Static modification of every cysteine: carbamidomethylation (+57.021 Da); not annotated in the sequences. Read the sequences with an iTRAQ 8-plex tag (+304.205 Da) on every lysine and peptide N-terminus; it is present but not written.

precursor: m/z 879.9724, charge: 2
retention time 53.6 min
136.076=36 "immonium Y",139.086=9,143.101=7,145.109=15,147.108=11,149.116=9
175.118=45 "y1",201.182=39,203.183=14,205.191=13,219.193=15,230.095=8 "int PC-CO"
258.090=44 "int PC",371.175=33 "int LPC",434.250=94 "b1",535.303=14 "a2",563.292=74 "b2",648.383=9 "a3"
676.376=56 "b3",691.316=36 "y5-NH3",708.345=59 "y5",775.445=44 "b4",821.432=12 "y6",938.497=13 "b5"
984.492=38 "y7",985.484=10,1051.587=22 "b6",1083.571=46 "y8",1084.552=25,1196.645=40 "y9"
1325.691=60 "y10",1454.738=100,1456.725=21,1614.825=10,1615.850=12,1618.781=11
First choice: EEIVYLPCIYR 99%
PTMs: only the fixed ones
Mass error: -1.5 ppm
Bond coverage: 7 of 10
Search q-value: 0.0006
Neutral mass: 1757.930 Da
Order not fixed by the main ion series: P7-Y10

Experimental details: enzyme=trypsin. Tandem mass spectra were obtained on Q Exactive.